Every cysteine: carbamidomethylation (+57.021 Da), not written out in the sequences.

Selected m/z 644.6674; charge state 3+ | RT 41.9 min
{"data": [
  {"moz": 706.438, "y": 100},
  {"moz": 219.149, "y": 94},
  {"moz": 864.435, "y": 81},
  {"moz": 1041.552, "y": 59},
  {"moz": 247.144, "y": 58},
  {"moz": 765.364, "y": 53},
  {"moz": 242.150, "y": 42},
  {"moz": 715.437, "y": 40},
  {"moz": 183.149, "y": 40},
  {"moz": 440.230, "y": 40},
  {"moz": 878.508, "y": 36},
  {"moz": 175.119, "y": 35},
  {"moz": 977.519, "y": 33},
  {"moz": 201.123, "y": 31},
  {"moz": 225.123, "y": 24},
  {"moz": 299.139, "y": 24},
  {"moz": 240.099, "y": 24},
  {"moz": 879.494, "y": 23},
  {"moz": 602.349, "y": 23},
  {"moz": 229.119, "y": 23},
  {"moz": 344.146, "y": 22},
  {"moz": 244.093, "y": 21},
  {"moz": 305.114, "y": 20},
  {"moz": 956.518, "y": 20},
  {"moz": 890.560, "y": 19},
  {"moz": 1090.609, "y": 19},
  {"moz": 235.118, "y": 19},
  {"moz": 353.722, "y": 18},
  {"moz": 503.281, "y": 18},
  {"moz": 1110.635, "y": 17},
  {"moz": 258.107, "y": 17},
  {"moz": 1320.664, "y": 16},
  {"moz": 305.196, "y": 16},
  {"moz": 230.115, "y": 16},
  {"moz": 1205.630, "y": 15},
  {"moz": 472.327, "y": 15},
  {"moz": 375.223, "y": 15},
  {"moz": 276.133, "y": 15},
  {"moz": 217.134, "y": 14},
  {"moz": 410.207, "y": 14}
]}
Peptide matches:
  LQQELDDLLVD(-18.01)LDHQR (confidence 0.45)
  LQQELDDLLVDLD(-18.01)HQR (confidence 0.45)
The doubt is over which residue is modified.
Source protein: Myosin-9 (MYH9, P35579); Taxon: Homo sapiens; Neutral mass: 1930.980 Da
Fragment assignments for the first candidate:
864.435	y7
765.364	y6
242.150	b2
440.230	y3
175.119	y1
977.519	y8
225.123	b2-NH3
344.146	internal-LDD
1090.609	y9
1320.664	y11
1205.630	y10

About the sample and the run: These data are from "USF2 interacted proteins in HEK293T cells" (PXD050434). The sample was prepared from Homo sapiens. Conditions of this sample: strain: HEK293T; material: cells; genotype: overexpression of GFP-USF2; treatment: GFP-Trap pull-down (bait GFP-USF2); extract: GFP-Trap eluate. The digest was prepared with trypsin. Instrument and fragmentation method: Orbitrap Exploris 240, HCD.